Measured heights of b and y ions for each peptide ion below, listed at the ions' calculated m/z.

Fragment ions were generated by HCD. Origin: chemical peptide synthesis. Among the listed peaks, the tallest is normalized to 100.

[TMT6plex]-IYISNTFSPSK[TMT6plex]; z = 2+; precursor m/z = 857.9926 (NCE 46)
(343.254 100) "b1"
(376.276 25) "y1"
(463.308 11) "y2"
(506.318 68) "b2"
(560.361 35) "y3"
(619.402 19) "b3"
(647.393 13) "y4"
(706.434 11) "b4"
(794.461 3) "y5"
(820.477 9) "b5"
(895.509 2) "y6"
(921.524 3) "b6"

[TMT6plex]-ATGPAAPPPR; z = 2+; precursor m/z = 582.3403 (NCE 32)
(175.119 31) "y1"
(301.207 28) "b1"
(402.255 25) "b2"
(459.276 16) "b3"
(466.277 43) "y4"
(627.366 26) "b5"
(698.403 100) "b6"
(705.404 9) "y7"
(762.426 24) "y8"
(795.456 8) "b7"
(863.473 36) "y9"

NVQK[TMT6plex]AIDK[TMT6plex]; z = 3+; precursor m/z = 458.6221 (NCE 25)
(214.119 27) "b2"
(246.155 1) "y2 2+"
(302.697 1) "y3 2+"
(342.177 6) "b3"
(350.221 33) "b4 2+"
(376.276 32) "y1"
(385.740 26) "b5 2+"
(442.282 5) "b6 2+"
(491.303 100) "y2"
(516.845 47) "y5 2+"
(580.874 97) "y6 2+"
(604.387 37) "y3"
(675.424 40) "y4"
(770.472 5) "b5"

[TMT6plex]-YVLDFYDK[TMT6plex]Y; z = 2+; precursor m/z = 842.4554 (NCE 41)
(393.234 100) "b1"
(492.302 56) "b2"
(539.339 67) "y2"
(605.386 19) "b3"
(654.366 17) "y3"
(720.413 89) "b4"
(751.918 1) "b8 2+"
(817.429 13) "y4"
(867.481 15) "b5"
(964.498 21) "y5"
(1030.545 7) "b6"
(1079.525 10) "y6"
(1145.572 15) "b7"
(1192.609 8) "y7"
(1291.677 5) "y8"

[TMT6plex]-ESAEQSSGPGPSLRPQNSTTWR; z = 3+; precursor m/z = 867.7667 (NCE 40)
(175.119 100) "y1"
(359.213 60) "b1"
(361.198 16) "y2"
(446.245 45) "b2"
(462.246 12) "y3"
(495.244 2) "y8 2+"
(517.282 56) "b3"
(563.294 9) "y4"
(573.294 4) "y9 2+"
(629.836 4) "y10 2+"
(646.325 84) "b4"
(650.326 10) "y5"
(721.879 4) "y12 2+"
(750.389 4) "y13 2+"
(764.369 12) "y6"
(774.383 47) "b5"
(798.916 11) "y14 2+"
(806.910 8) "b14 2+"
(827.426 10) "y15 2+"
(861.415 28) "b6"
(870.942 8) "y16 2+"
(892.427 8) "y7"
(914.458 7) "y17 2+"
(919.466 6) "b16 2+"
(948.447 23) "b7"
(976.487 6) "b17 2+"
(978.488 12) "y18 2+"
(989.480 93) "y8"
(1005.469 36) "b8"
(1020.003 2) "b18 2+"
(1043.009 3) "y19 2+"
(1070.527 5) "b19 2+"
(1078.528 4) "y20 2+"
(1121.051 2) "b20 2+"
(1122.044 12) "y21 2+"
(1159.543 11) "b10"
(1214.091 11) "b21 2+"

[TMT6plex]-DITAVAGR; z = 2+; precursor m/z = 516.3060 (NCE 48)
(175.119 91) "y1"
(232.140 18) "y2"
(303.178 19) "y3"
(345.197 100) "b1"
(402.246 9) "y4"
(458.281 29) "b2"
(559.329 54) "b3"
(574.331 12) "y6"
(630.366 57) "b4"
(687.415 31) "y7"
(729.434 10) "b5"
(800.472 1) "b6"